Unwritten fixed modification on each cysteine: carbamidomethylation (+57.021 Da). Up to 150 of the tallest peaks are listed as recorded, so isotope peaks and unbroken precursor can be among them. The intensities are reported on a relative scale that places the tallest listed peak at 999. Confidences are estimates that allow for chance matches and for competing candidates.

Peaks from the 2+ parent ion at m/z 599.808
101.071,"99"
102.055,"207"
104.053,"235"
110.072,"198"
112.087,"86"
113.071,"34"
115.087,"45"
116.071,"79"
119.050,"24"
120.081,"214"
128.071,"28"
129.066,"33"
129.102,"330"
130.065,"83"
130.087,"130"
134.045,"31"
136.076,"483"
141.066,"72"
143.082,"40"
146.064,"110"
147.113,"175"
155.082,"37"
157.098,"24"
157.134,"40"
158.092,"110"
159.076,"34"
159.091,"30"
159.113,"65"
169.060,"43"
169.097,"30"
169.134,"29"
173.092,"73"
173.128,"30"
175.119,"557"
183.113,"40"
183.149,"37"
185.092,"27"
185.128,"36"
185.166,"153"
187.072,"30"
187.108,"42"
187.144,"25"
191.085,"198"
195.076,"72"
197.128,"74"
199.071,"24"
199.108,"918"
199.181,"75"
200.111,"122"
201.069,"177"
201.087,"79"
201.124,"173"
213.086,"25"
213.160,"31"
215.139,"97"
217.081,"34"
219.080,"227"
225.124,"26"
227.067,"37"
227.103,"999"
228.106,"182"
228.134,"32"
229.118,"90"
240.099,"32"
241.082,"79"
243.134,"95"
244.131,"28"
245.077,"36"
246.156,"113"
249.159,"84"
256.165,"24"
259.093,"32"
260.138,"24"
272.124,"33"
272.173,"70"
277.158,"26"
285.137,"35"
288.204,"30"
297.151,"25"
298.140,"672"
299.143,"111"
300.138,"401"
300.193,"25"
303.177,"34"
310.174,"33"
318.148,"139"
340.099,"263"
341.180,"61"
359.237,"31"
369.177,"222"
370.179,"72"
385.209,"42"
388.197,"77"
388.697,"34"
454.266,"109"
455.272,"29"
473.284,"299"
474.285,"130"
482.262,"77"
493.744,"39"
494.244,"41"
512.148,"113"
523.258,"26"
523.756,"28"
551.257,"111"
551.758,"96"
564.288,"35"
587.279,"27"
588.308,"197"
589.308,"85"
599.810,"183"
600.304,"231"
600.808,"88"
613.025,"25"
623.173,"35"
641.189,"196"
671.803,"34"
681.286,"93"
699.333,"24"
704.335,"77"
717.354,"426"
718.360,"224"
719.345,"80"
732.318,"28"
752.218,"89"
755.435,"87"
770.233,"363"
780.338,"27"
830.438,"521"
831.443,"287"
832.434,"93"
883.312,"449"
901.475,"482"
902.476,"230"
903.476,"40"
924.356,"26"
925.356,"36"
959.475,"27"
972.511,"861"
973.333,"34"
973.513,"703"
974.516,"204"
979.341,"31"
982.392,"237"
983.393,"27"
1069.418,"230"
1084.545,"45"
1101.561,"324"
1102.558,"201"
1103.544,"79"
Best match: PEAALEDNLAR 99%
Modifications: none
Matched intensity: 55%
Protein match: Mannosyl-oligosaccharide 1,2-alpha-mannosidase IA (MAN1A1, P33908)
Location: 113-123
Organism: Homo sapiens
Measured neutral mass: 1197.601 Da
Residues the ladder does not order: none
Interpreted peaks:
| m/z | ion |
|---|---|
| 102.06 | imm E |
| 112.09 | imm R-NH3 |
| 115.09 | int. AA-CO |
| 143.08 | int. AA |
| 157.13 | int. AL-CO |
| 158.09 | y1-NH3 |
| 173.09 | int. EA-CO |
| 175.12 | y1 |
| 185.13 | int. AL |
| 199.11 | a2 |
| 200.11 | a2+i |
| 201.09 | int. EA |
| 215.14 | int. LE-CO |
| 217.08 | int. ED-CO |
| 225.12 | int. LE-H2O |
| 227.07 | int. ED-H2O |
| 227.10 | b2 |
| 228.11 | b2+i |
| 228.13 | int. NL |
| 243.13 | int. LE |
| 245.08 | int. ED |
| 246.16 | y2 |
| 256.17 | int. AAL |
| 272.12 | int. EAA |
| 298.14 | b3 |
| 299.14 | b3+i |
| 341.18 | a4 |
| 359.24 | y3 |
| 369.18 | b4 |
| 370.18 | b4+i |
| 385.21 | int. EAAL |
| 454.27 | a5 |
| 455.27 | y4-H2O |
| 473.28 | y4 |
| 474.29 | y4+i |
| 482.26 | b5 |
| 588.31 | y5 |
| 589.31 | y5+i |
| 599.81 | parent(2+) |
| 717.35 | y6 |
| 718.36 | y6+i |
| 830.44 | y7 |
| 831.44 | y7+i |
| 901.48 | y8 |
| 902.48 | y8+i |
| 903.48 | y8+2i |
| 972.51 | y9 |
| 973.51 | y9+i |
| 974.52 | y9+2i |
| 1101.56 | y10 |
| 1102.56 | y10+i |

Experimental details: The material is from Homo sapiens. Conditions of this sample: method: Q Exactive, LC-MS/MS. The fragments were produced by HCD.